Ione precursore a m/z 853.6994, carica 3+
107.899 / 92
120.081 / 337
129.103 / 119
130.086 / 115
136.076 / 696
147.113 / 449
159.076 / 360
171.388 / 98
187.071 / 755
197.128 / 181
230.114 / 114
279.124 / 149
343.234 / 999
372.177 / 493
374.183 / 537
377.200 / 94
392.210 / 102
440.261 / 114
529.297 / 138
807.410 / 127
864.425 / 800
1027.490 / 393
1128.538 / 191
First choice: DAADQTGDIDADDQTYGMFADPVK
Confidence: 90%
Other candidates: none in contention
Mods: none
Elemental formula: C107H159N27O44S
Precursor mass error: +0.3 ppm
Bonds covered: 8 of 23
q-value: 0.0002
Protein match: Uncharacterized protein YhgE (yhgE, P32399)
Species: Bacillus subtilis
Precursor neutral mass: 2558.076 Da
Assigned peaks:
147.11: y1
343.23: y3
529.30: y5
807.41: y7
864.43: y8
1027.49: y9
1128.54: y10
187.07: b2
129.10: y1-H2O
130.09: y1-NH3
159.08: a2
230.11: a3
197.13: int(PV)
120.08: Imm-F
136.08: Imm-Y

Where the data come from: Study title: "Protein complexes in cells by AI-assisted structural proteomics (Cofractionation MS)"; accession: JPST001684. Derived from Bacillus subtilis subsp. subtilis str. 168. Proteins were digested with trypsin. Instrument used: Q Exactive.